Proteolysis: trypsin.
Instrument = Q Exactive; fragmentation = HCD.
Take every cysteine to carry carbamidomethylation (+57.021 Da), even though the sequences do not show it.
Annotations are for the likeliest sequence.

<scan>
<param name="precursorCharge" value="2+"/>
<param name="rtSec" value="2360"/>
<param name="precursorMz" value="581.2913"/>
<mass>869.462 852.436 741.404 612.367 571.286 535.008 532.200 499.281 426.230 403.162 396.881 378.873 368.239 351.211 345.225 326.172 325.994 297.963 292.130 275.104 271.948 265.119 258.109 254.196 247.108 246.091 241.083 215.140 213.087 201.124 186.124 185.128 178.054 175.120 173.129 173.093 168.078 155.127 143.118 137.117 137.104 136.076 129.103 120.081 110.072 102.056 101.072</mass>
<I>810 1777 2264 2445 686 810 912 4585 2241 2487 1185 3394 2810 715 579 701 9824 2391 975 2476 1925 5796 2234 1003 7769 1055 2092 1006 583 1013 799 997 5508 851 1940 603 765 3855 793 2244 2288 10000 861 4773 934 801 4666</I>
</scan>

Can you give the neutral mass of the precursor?
Using (m/z − 1.00728) × 2, the mass is 1160.568 Da.

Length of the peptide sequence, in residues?
A total of 9 residues.

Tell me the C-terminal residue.
K, that is, lysine.

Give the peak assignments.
[(155.127, "y1"), (254.196, "y2"), (368.239, "y3"), (499.281, "y4"), (612.367, "y5"), (741.404, "y6"), (869.462, "y7"), (137.117, "y1-18"), (351.211, "y3-17"), (852.436, "y7-17"), (426.230, "y7-18^2"), (275.104, "b2-18"), (403.162, "b3-18"), (532.200, "b4-18"), (102.056, "a1"), (265.119, "a2"), (246.091, "int(MN)"), (258.109, "int(QE)"), (292.130, "int(YQ)"), (101.072, "immonium Q"), (136.076, "immonium Y")]

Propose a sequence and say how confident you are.
EYQELMNVK[Label:13C(6)15N(2)]
How sure: 0.99

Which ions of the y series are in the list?
y1, y2, y3, y4, y5, y6 and y7.

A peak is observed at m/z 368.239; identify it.
m/z 368.239 = y3; the last 3 residues (NVK), charge 1+.

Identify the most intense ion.
At m/z 136.076: immonium Y, corresponding to the immonium ion of tyrosine.

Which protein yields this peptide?
Keratin, type II cytoskeletal 6A (KRT6A, P02538, Homo sapiens), residues 447 to 455; the same sequence is also encoded elsewhere (other genes: 3).